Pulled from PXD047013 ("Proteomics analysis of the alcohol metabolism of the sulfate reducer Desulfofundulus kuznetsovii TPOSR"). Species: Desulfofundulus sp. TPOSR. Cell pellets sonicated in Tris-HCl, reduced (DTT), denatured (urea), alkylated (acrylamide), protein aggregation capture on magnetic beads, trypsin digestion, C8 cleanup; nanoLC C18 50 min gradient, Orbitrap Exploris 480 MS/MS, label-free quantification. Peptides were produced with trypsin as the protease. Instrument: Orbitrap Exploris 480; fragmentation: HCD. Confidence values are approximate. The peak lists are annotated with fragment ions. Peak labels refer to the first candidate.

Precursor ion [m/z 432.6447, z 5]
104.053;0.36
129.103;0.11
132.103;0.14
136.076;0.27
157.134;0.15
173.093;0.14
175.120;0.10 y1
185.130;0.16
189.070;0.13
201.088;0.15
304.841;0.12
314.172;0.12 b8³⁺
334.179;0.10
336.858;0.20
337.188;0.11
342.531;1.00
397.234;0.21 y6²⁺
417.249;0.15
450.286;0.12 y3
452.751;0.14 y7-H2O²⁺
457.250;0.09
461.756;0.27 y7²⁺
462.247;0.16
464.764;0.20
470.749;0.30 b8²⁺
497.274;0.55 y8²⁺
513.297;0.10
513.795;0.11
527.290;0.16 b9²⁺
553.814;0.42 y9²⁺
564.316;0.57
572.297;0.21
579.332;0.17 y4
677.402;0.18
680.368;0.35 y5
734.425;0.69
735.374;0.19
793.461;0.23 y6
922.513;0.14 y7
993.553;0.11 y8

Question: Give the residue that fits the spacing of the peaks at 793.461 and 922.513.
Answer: A residue mass of 129.043, that of glutamate (E), matches the observed gap of 129.052.

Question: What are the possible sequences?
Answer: PTREEKQAILAELTEKFR (prob. 0.99)

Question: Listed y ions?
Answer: y1, y3, y4, y5, y6, y7, y8 and y9.